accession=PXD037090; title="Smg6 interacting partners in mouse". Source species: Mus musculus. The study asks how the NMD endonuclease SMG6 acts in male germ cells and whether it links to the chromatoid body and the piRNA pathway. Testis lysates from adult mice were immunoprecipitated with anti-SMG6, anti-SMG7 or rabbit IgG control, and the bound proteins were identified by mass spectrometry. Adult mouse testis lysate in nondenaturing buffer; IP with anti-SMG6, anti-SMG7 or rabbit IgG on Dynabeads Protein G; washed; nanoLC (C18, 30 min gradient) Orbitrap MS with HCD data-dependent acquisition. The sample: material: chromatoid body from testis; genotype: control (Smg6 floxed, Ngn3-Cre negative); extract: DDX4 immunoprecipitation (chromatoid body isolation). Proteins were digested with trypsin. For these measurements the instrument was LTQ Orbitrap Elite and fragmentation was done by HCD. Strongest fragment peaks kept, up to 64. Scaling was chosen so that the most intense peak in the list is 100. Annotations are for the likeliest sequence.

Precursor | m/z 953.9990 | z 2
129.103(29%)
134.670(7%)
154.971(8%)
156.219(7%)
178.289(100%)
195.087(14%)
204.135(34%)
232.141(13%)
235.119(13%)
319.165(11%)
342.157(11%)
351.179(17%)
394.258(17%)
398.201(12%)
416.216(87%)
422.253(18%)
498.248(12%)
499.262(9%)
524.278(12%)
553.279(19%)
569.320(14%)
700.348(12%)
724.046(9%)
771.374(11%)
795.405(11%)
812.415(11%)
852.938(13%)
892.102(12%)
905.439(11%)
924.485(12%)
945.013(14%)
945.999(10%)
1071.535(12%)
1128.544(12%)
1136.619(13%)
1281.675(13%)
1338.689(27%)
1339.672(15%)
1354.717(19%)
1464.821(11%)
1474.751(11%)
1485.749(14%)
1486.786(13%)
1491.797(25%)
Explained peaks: 416.216 is y(4); 204.135 is y(2); 129.103 is y(1)-H2O; 1338.689 is y(13); 1491.797 is b(14); 553.279 is y(5); 1354.717 is b(13); 422.253 is b(4); 394.258 is a(4); 945.013 is precursor-H2O++; 1485.749 is y(14); 195.087 is internal GH; 569.320 is b(5); 1281.675 is y(12); 1136.619 is b(11); 235.119 is internal HP; 398.201 is y(4)-H2O; 1071.535 is y(10); 700.348 is y(6); 1474.751 is b(14)-NH3; 342.157 is internal GHF; 771.374 is y(7); 319.165 is y(3)
Best candidate: VKGHFGPINSVAFHPDGK (99%)
Chemical formula: C88H131N25O23; Calculated mass: 1905.9850 Da; Precursor mass error: -0.8 ppm; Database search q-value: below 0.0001